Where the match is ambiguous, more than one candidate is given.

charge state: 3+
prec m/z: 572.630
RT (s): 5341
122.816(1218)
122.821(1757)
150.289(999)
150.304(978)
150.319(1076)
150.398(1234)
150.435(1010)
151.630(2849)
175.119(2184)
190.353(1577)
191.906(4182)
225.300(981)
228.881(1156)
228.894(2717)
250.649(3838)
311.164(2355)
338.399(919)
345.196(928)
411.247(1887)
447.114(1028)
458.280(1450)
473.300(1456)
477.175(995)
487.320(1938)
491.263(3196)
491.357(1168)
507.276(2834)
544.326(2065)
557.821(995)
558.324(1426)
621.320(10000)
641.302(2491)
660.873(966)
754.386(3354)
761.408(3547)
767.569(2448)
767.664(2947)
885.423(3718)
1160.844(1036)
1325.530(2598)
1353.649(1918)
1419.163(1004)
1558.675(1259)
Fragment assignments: 175.119 is y1, 411.247 is y3, 641.302 is y5, 754.386 is y6, 885.423 is y7, 507.276 is b2, 621.320 is b3
Best candidate: [TMT6plex]-NYNPLMIDDVHR
Confidence: 99%
Alternatives: none found
Mods: a TMT 6/10/11-plex tag on the N-terminus
Chemical formula: C72[13C]4H119N20[15N]O22S
Monoisotopic mass: 1714.8664 Da
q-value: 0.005

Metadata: This one is from Lacticaseibacillus rhamnosus. Sample conditions: strain: BS-Pro-8 (KCTC 15876BP); material: bacterial vesicles (extracellular vesicles and cell-derived vesicles, pooled); method: TMT 6-plex, nano-LC C18, Orbitrap Exploris 480; tmt channels: extracellular vesicles and cell-derived vesicles. The protease used was trypsin. The fragmentation method was HCD.